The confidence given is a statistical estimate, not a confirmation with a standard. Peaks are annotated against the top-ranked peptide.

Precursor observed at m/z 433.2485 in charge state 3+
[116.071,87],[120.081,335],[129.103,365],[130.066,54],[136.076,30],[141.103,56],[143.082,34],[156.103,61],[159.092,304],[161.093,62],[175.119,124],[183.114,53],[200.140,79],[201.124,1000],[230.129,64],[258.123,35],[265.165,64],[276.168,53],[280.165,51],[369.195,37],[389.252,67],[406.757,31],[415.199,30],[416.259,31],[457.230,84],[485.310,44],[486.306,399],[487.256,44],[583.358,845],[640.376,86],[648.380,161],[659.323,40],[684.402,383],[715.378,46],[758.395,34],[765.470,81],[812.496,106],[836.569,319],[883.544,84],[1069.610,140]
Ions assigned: 159.092 [immonium W] | 175.119 [y1] | 200.140 [AK internal] | 201.124 [a2] | 230.129 [WA-CO internal] | 258.123 [WA internal] | 276.168 [y2] | 389.252 [y3] | 406.757 [y7^2+] | 415.199 [b3] | 486.306 [y4] | 583.358 [y5] | 684.402 [y6] | 715.378 [b6] | 812.496 [y7] | 883.544 [y8] | 1069.610 [y9]
Sequences that fit:
  DIWAKTPPITR (99%)
Molecular formula: C60H96N16O16 | Calculated monoisotopic mass: 1296.7190 Da | Mass error: +3.6 ppm | Backbone bonds with an ion: 9 of 10 | Source protein: 7-dehydrocholesterol reductase (DHCR7, Q9UBM7) | Species: Homo sapiens | Measured neutral mass: 1296.724 Da | Stretches of unproven order: D1-I2

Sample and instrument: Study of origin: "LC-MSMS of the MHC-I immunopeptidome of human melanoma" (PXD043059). Source organism: Homo sapiens. Recorded for this sample: extract: MHC class I immunoprecipitated peptides. A protease was not used on the sample before the peptides were measured. Which instrument? orbitrap.